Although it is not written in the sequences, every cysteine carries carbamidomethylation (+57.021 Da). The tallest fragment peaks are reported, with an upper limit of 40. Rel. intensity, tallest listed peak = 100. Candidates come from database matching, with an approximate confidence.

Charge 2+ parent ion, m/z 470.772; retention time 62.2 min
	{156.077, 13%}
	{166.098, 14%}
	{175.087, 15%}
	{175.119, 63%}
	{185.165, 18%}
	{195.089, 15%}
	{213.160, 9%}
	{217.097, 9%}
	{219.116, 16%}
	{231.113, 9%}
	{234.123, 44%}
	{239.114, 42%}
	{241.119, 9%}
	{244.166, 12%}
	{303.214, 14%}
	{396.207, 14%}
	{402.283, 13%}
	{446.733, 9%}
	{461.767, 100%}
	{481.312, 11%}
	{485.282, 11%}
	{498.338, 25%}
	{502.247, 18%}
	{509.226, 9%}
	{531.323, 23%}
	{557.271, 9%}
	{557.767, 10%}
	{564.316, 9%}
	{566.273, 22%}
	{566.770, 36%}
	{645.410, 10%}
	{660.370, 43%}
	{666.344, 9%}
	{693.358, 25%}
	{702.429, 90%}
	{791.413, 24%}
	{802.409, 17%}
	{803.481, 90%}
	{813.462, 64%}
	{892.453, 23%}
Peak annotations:
461.767	precursor-H2O++
803.481	y7
702.429	y6
175.119	y1
239.114	b2
498.338	y4
481.312	y4-NH3
645.410	y5
Assignment: HTGFPILR (prob. 0.99)
PTMs: none
Chemical formula: C44H69N13O10
Intensity explained: 42%
Backbone bonds with an ion: 5 of 7
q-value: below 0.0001
From protein: CRISPR type III-associated protein domain-containing protein (aq_381, O66702)
Protein's organism: Aquifex aeolicus
Measured neutral mass: 939.529 Da
Order not shown by the fragments: P5-L7

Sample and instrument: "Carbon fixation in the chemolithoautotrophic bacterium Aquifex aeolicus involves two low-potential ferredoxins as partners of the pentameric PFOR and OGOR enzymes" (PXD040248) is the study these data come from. The specimen is from Aquifex aeolicus. Sample details: strain: VF5; material: cells; medium: SME mineral medium with thiosulfate under H2/CO2; time: late exponential phase; extract: total protein extract (5% SDS), S-Trap digestion. Cleaved with trypsin. Fragmentation by HCD; spectra measured on Q Exactive.